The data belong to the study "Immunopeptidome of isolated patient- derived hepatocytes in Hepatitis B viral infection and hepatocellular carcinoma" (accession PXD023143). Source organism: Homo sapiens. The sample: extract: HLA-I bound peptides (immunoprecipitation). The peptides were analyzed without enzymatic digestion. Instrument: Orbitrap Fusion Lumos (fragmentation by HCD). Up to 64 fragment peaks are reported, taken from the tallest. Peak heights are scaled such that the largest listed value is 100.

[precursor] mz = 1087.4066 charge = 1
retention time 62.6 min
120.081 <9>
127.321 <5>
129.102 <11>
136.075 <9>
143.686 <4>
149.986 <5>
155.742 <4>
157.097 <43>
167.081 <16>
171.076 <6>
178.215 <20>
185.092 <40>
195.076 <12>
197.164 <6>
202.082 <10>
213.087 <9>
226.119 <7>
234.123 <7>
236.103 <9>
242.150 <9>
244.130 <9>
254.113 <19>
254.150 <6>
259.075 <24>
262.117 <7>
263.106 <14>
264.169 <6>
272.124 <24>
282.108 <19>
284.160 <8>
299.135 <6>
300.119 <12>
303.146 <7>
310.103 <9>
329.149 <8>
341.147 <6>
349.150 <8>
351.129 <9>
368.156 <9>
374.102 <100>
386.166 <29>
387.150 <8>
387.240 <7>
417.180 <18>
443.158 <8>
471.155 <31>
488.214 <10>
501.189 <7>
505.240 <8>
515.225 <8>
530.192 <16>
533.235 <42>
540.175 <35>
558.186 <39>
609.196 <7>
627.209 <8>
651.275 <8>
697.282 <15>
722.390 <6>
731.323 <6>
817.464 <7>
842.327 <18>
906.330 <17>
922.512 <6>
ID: [Gln->pyro-Glu]-QM[Oxidation]DPSSNFY
Conf.: firm
PTMs: cyclisation to pyroglutamate on the N-terminus and oxidation on M2
Calculated monoisotopic mass: 1086.3964 Da
Precursor error: +2.7 ppm
Explained intensity: 57%
Backbone bonds with an ion: 6 of 8
From protein: Ras-GEF domain-containing family member 1B (RASGEF1B, Q0VAM2)
Position in protein: 338-346
Residues the ladder does not order: Q1-M2, S6-N7
Assignments:
mz,ion
120.081,Imm-F
136.075,Imm-Y
195.076,b2-CH4SO
254.113,internal-PSS-H2O
259.075,b2
272.124,internal-PSS
282.108,internal-DPS-H2O
300.119,internal-DPS
310.103,b3-CH4SO
329.149,y2
349.150,internal-SNF
374.102,b3
386.166,internal-PSSN
387.150,internal-DPSS
443.158,a4
471.155,b4
530.192,a5
533.235,internal-PSSNF
540.175,b5-H2O
558.186,b5
627.209,b6-H2O
697.282,y6-NH3
842.327,b8-CH4SO
906.330,b8